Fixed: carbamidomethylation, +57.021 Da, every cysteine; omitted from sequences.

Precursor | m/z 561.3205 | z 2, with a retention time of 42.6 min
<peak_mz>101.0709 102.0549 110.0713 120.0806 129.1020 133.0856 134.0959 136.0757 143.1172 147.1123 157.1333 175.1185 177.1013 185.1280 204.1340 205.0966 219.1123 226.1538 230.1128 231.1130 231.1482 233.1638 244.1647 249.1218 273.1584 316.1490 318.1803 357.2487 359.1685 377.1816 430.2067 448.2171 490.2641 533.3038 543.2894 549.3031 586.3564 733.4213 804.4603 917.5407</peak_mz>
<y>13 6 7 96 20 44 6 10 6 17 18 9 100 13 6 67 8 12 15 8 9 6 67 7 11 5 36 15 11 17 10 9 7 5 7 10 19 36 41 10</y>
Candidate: GFLAFTQLPK - secure
Modifications: none | Molecular formula: C55H84N12O13 | Bonds covered: 7 of 9 | From protein: DnaJ homolog subfamily C member 13 (DNAJC13, O75165) | Neutral mass: 1120.626 Da
What each peak is:
* 101.07 = Imm-Q
* 120.08 = Imm-F
* 129.10 = y1-H2O
* 147.11 = y1
* 157.13 = int. LA-CO
* 177.10 = a2
* 185.13 = int. LA
* 205.10 = b2
* 219.11 = int. AF
* 226.15 = y2-H2O
* 230.11 = int. TQ
* 231.11 = int. FT-H2O
* 244.16 = y2
* 249.12 = int. FT
* 318.18 = b3
* 357.25 = y3
* 359.17 = int. FTQ-H2O
* 377.18 = int. FTQ
* 448.22 = int. AFTQ
* 490.26 = int. FTQL
* 586.36 = y5
* 733.42 = y6
* 804.46 = y7
* 917.54 = y8

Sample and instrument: organism=Homo sapiens. The data were collected using HCD fragmentation.